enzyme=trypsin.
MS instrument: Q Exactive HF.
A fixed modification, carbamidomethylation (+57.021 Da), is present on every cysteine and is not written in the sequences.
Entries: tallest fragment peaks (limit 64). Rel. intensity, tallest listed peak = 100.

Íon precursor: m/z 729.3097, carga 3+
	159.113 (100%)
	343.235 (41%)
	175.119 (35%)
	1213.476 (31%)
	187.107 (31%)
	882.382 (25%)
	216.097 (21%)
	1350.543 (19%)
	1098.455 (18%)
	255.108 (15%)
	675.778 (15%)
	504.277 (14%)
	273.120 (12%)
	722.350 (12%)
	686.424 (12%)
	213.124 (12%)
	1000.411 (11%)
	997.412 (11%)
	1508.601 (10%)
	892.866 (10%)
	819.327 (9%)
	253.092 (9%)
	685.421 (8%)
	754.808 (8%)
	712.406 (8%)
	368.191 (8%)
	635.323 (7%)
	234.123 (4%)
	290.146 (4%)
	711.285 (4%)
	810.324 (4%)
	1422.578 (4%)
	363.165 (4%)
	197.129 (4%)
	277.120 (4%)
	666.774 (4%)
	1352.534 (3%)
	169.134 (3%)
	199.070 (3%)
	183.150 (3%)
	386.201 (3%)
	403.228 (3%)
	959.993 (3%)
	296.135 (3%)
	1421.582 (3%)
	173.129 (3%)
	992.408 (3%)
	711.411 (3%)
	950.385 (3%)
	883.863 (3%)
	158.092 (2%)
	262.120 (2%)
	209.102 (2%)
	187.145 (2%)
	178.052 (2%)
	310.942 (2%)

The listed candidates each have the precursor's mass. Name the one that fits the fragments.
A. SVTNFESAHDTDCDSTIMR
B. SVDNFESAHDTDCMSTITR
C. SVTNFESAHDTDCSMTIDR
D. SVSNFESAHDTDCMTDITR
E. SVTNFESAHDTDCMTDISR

Candidate C, SVTNFESAHDTDCSMTIDR. Matched fragment ions of the b and y series: 16 for A, 3 for B, 20 for C, 4 for D and 16 for E.

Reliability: almost certain
Assignments:
158.09,y1-NH3
159.11,a2
175.12,y1
187.11,b2
209.10,int AH
216.10,int TN
234.12,int NF-CO
253.09,int HD
262.12,int NF
273.12,y2-NH3
277.12,int FE
290.15,y2
296.14,int SAH
363.17,int TNF
386.20,y3-NH3
403.23,y3
504.28,y4
635.32,y5
666.77,y11-H2O++
675.78,y11++
711.29,y12++
722.35,y6
754.81,y13++
810.32,y14-H2O++
819.33,y14++
882.38,y7
883.86,y15-H2O++
892.87,y15++
997.41,y8
1000.41,y17++
1098.46,y9
1213.48,y10
1350.54,y11
1421.58,y12
1422.58,y12 isotope
1508.60,y13